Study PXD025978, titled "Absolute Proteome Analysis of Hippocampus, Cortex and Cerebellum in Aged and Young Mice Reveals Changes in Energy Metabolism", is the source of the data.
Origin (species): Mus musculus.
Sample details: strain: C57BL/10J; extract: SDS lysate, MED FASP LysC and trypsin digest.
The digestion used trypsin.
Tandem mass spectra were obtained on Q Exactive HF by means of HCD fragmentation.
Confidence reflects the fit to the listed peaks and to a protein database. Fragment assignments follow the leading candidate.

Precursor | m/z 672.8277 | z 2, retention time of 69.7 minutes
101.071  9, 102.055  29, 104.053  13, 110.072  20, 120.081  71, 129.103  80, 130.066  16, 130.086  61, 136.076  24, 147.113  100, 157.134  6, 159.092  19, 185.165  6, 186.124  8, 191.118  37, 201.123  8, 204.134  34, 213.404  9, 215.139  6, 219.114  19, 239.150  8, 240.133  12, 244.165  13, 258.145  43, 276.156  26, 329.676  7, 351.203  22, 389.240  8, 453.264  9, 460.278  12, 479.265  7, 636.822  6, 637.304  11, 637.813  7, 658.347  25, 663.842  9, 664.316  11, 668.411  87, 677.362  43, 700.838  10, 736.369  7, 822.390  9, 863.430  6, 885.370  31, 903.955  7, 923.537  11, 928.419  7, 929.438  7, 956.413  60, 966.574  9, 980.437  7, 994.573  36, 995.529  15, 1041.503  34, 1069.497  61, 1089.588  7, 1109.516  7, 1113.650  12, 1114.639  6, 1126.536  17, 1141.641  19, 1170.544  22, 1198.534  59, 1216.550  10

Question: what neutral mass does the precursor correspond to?
By the relation M = (m/z − 1.00728) × 2, M is 1343.641 Da.

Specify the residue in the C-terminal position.
It is lysine (K).

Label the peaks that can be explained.
147.113 y1 | 129.103 y1-H2O | 120.081 Imm-F | 130.086 y1-NH3 | 1069.497 b9 | 956.413 b8 | 1198.534 b10 | 258.145 y2-H2O | 191.118 a2 | 1041.503 a9 | 885.370 b7 | 102.055 Imm-E | 276.156 y2 | 1170.544 a10 | 219.114 b2 | 1126.536 y9 | 104.053 Imm-M | 460.278 y4 | 664.316 precursor-NH3 2+ | 637.304 y10 2+ | 389.240 y3 | 1109.516 y9-NH3 | 928.419 a8

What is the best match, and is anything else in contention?
AFMCRFEALEK
Chance of being right: 0.99
Probable second peptide in the scan: VRLLADPTGAFGK (2+), giving 204.134 y2 | 351.203 y3 | 479.265 y5 | 668.411 b6 | 677.362 y7 | 863.430 y9 | 923.537 b9 | 994.573 b10 | 1089.588 y11 | 1141.641 b11